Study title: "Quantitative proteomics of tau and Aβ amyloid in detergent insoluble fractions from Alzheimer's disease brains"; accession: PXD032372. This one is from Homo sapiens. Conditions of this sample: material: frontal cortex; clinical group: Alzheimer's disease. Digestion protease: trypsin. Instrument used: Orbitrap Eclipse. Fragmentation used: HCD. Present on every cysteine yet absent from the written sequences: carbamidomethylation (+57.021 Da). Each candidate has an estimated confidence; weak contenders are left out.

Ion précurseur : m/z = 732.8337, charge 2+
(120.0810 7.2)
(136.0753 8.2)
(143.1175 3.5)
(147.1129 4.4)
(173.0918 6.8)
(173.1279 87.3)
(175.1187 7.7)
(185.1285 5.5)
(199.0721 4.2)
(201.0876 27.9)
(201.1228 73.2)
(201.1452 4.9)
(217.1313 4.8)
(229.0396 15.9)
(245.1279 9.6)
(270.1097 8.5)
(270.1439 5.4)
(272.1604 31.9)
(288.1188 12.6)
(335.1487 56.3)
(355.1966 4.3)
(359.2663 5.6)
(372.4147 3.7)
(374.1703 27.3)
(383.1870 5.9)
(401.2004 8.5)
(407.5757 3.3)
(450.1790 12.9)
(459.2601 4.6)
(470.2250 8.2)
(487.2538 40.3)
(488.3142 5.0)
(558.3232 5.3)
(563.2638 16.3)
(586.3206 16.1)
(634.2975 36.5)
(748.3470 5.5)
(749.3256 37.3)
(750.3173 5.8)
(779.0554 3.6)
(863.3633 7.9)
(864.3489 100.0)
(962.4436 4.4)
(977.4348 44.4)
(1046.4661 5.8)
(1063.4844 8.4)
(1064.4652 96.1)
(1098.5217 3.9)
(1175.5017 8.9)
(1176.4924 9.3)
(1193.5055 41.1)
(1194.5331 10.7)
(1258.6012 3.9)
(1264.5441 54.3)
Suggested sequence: SLAESIDDALN(deam)CR, probability 99%
PTMs: deamidation on N11
Theoretical neutral mass: 1463.6562 Da
Error: -2.3 ppm
Explained intensity: 76%
Source protein: IQ motif and SEC7 domain-containing protein 1 (IQSEC1, Q6DN90)
Measured neutral mass: 1463.653 Da
Order taken from the database: S1-L2
Peak identities: 175.1187 [y1 +R], 335.1487 [y2 +C], 450.1790 [y3 +N(deam)], 563.2638 [y4 +L], 634.2975 [y5 +A], 749.3256 [y6 +D], 864.3489 [y7 +D], 977.4348 [y8 +I], 1064.4652 [y9 +S], 1193.5055 [y10 +E], 1264.5441 [y11 +A], 201.1228 [b2 +SL], 272.1604 [b3 +A], 401.2004 [b4 +E], 1175.5017 [y10-H2O], 1176.4924 [y10-NH3], 470.2250 [b5-H2O], 173.1279 [a2], 173.0918 [internal AE-CO], 185.1285 [internal LA], 201.0876 [internal AE], 270.1097 [internal AES-H2O], 288.1188 [internal AES]